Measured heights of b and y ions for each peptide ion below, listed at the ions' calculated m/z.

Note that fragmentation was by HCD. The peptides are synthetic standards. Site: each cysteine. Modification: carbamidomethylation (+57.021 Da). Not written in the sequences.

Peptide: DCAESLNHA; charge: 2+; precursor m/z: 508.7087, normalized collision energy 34
227.114 : 65 "y2"
276.065 : 68 "b2"
341.157 : 35 "y3"
347.102 : 18 "b3"
451.195 : 7 "y8++"
454.241 : 14 "y4"
541.273 : 62 "y5"
670.315 : 58 "y6"
741.353 : 100 "y7"

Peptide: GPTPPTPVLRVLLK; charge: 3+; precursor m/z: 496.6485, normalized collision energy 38
147.113 : 21 "y1"
155.081 : 52 "b2"
256.129 : 20 "b3"
260.197 : 8 "y2"
420.805 : 2 "y7++"
469.331 : 79 "y8++"
472.349 : 2 "y4"
519.855 : 18 "y9++"
568.382 : 30 "y10++"
616.908 : 60 "y11++"
628.450 : 4 "y5"
741.535 : 12 "y6"
840.603 : 9 "y7"
937.656 : 100 "y8"
1038.703 : 20 "y9"
1135.756 : 41 "y10"

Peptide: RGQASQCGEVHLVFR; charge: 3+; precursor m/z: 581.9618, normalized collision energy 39
175.119 : 100 "y1"
214.130 : 3 "b2"
250.632 : 5 "b5++"
314.662 : 5 "b6++"
322.187 : 23 "y2"
336.203 : 61 "y5++"
342.188 : 18 "b3"
385.737 : 8 "y6++"
394.677 : 5 "b7++"
413.226 : 34 "b4"
421.256 : 57 "y3"
478.769 : 2 "y8++"
487.709 : 2 "b9++"
500.258 : 34 "b5"
534.340 : 93 "y4"
605.773 : 10 "b11++"
628.316 : 41 "b6"
662.315 : 2 "b12++"
671.399 : 72 "y5"
770.467 : 25 "y6"
788.347 : 5 "b7"
845.368 : 20 "b8"
899.510 : 8 "y7"
956.531 : 20 "y8"
974.411 : 54 "b9"
1073.479 : 16 "b10"
1116.562 : 10 "y9"

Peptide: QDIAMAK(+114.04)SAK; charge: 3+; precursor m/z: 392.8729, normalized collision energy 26
147.113 : 29 "y1"
218.150 : 19 "y2"
244.093 : 14 "b2"
274.164 : 8 "y4++"
305.182 : 64 "y3"
309.682 : 22 "y5++"
357.177 : 17 "b3"
375.202 : 27 "y6++"
410.721 : 19 "y7++"
428.214 : 33 "b4"
547.320 : 56 "y4"
559.254 : 7 "b5"
618.357 : 100 "y5"
749.397 : 34 "y6"
820.435 : 23 "y7"

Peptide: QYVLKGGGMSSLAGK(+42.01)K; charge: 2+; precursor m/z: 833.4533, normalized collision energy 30
147.113 : 15 "y1"
292.129 : 51 "b2"
317.218 : 16 "y2"
374.240 : 28 "y3"
391.198 : 58 "b3"
445.277 : 21 "y4"
504.282 : 9 "b4"
558.361 : 4 "y5"
581.816 : 16 "y12++"
638.358 : 13 "y13++"
645.393 : 8 "y6"
687.892 : 11 "y14++"
732.425 : 12 "y7"
863.466 : 4 "y8"
920.487 : 12 "y9"
977.508 : 21 "y10"
1034.530 : 100 "y11"
1162.625 : 41 "y12"
1275.709 : 27 "y13"
1349.688 : 3 "b14"
1374.777 : 9 "y14"

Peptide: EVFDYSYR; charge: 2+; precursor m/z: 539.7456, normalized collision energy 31
175.119 : 10 "y1"
229.118 : 17 "b2"
338.182 : 10 "y2"
425.214 : 43 "y3"
425.690 : 4 "y6++"
588.278 : 92 "y4"
703.305 : 81 "y5"
850.373 : 100 "y6"
949.441 : 2 "y7"